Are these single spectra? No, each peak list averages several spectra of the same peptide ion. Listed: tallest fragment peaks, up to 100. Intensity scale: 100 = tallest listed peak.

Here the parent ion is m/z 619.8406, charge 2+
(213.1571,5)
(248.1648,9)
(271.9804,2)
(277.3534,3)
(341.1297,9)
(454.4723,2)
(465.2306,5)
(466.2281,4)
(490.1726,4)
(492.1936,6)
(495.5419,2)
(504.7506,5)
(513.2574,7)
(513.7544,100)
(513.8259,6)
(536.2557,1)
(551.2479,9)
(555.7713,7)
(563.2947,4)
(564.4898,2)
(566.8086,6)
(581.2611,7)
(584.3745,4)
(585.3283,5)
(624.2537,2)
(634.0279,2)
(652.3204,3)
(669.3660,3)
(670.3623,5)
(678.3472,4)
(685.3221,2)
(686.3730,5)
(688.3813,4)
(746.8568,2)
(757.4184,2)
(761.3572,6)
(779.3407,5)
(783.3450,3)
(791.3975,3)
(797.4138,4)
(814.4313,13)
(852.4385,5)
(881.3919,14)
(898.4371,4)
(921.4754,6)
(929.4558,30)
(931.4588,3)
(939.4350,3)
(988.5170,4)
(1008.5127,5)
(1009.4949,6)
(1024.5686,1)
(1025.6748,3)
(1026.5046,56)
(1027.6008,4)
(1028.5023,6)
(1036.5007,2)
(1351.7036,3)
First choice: LVPDGATHVTTK
Estimated probability: 99%
Molecular formula: C54H91N15O18; Calculated mass: 1237.6667 Da; Share of listed intensity explained: 57%
Fragment annotation:
- 213.1571: b2
- 465.2306: y9^2+
- 504.7506: y10-18^2+
- 513.7544: y10^2+
- 563.2947: y11^2+
- 585.3283: y5
- 686.3730: y6
- 757.4184: y7
- 791.3975: b8
- 797.4138: y8-17
- 814.4313: y8
- 929.4558: y9
- 1008.5127: y10-18
- 1009.4949: y10-17
- 1026.5046: y10

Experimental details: Origin (species): Zea mays. MS/MS fragmentation: CID.